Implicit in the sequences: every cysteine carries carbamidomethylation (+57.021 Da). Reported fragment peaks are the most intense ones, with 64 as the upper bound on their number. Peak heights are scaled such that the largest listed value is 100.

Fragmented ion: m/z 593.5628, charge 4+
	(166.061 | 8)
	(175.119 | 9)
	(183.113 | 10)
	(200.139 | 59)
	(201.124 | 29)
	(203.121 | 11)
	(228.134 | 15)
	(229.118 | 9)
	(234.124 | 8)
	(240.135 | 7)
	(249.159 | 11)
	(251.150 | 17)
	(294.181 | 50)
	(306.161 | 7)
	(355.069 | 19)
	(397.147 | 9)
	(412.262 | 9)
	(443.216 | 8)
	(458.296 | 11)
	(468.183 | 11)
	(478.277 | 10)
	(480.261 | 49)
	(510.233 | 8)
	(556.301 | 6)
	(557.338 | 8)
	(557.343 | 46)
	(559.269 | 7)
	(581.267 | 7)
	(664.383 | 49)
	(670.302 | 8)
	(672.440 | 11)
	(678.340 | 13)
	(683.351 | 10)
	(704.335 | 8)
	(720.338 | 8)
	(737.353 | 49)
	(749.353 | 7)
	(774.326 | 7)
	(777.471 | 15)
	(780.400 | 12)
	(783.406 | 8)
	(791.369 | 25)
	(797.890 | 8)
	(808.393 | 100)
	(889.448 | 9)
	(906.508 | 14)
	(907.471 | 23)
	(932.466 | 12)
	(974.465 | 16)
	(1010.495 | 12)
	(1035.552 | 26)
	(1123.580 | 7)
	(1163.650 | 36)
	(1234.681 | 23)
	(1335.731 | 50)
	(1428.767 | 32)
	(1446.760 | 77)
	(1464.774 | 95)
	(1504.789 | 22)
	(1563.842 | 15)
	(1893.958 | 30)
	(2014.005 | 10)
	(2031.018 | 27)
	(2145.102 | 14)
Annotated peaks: 200.14 (a2), 201.12 (internal VE-CO), 228.13 (b2), 229.12 (internal VE), 251.15 (internal IH), 294.18 (y2), 397.15 (internal HGSD), 443.22 (internal EEIA), 478.28 (b4), 480.26 (y3), 664.38 (y5), 720.34 (b7-NH3), 737.35 (b7), 777.47 (y6), 780.40 (a8), 791.37 (b8-NH3), 797.89 (b15(2+)), 808.39 (b8), 889.45 (b9-H2O), 906.51 (y7), 907.47 (b9), 1035.55 (y8), 1163.65 (y9), 1234.68 (y10), 1335.73 (y11), 1446.76 (y12-H2O), 1464.77 (y12), 1563.84 (y13), 1893.96 (y17), 2014.01 (y18-NH3), 2031.02 (y18)
Possible peptides:
1. NIIHGSDAVETAKEEIALWFK, very strong
PTMs: none
Formula: C108H167N27O33
Calculated mass: 2370.2220 Da
Matched intensity: 71%
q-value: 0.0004
From protein: Nucleoside diphosphate kinase (NEMVEDRAFT_v1g169568, A7SE68)
Position in protein: 115-135
Neutral mass: 2370.222 Da
Order taken from the database: N1-I2, G5-D7, A17-L18, F20-K21

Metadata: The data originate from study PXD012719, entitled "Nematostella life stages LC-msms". Derived from Nematostella vectensis. The peptides result from digestion with trypsin. Instrument for these spectra: Q Exactive. The software merged each recognised isotope cluster into one peak at charge 1.